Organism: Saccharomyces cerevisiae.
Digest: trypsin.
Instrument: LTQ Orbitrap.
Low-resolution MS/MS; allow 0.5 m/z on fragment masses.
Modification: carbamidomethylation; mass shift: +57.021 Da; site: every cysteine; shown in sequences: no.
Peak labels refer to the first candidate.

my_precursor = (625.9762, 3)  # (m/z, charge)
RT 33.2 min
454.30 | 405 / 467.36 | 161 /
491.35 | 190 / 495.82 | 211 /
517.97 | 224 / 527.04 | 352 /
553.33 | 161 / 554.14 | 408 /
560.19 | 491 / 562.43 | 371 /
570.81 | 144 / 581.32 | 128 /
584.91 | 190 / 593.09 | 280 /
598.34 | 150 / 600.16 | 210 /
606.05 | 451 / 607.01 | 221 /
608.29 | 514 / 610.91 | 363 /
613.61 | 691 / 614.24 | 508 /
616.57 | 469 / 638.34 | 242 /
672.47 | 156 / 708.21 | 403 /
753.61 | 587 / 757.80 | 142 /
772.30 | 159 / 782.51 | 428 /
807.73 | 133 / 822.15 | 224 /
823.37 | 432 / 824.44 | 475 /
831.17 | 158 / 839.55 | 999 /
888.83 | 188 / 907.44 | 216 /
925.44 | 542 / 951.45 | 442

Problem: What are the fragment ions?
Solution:
- 467.36: b8-H2O²⁺
- 491.35: y5
- 527.04: b9²⁺ or y10²⁺
- 553.33: b10-H2O²⁺
- 560.19: y15³⁺
- 562.43: b10²⁺
- 584.91: y11²⁺
- 593.09: y16³⁺
- 638.34: y6
- 772.30: b14²⁺
- 782.51: y14²⁺
- 822.15: b15²⁺
- 823.37: b7
- 824.44: y8
- 839.55: y15²⁺
- 888.83: y16²⁺
- 907.44: y9-H2O
- 925.44: y9
- 951.45: b8

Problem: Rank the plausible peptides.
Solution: VVNHEEDKTADFSAVSK (0.99)

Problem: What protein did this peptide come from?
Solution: Protein BNI1 (BNI1, P41832), residues 1202 to 1218.